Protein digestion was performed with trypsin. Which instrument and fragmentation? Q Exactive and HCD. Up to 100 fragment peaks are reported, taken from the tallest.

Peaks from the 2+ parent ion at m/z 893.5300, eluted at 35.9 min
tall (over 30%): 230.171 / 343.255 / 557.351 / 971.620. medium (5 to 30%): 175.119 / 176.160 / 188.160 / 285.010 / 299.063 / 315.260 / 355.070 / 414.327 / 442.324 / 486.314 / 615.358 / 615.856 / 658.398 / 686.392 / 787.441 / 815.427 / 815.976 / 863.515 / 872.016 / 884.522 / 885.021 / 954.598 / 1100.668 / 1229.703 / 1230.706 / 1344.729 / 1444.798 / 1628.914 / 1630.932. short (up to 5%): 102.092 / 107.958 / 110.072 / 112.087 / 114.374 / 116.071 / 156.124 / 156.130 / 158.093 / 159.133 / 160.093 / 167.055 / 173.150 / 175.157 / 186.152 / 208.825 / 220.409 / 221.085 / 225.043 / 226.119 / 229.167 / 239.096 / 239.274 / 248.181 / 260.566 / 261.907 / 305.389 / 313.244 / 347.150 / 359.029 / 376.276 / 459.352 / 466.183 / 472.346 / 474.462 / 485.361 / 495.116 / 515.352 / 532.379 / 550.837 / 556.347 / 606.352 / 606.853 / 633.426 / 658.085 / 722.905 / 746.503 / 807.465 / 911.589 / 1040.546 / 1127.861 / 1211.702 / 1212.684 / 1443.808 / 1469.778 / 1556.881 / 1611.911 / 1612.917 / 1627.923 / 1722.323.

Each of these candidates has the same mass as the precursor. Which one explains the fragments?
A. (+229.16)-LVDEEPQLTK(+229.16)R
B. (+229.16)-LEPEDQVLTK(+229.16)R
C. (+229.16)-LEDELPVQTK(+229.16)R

A ((+229.16)-LVDEEPQLTK(+229.16)R).

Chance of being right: 99%
Explained peaks:
175.119	y1
532.379	y2
633.426	y3
746.503	y4
971.620	y6
486.314	y6^2
1100.668	y7
550.837	y7^2
1229.703	y8
615.358	y8^2
1344.729	y9
1443.808	y10
343.255	b1
442.324	b2
557.351	b3
686.392	b4
815.427	b5
1040.546	b7
158.093	y1-17
515.352	y2-17
954.598	y6-17
1211.702	y8-18
1212.684	y8-17
606.352	y8-18^2
315.260	a1
414.327	a2
658.398	a4
787.441	a5
884.522	p-18^2
885.021	p-17^2
226.119	PQ internal
112.087	immonium R-17
230.171	cleaved tag
1230.706	y8 iso1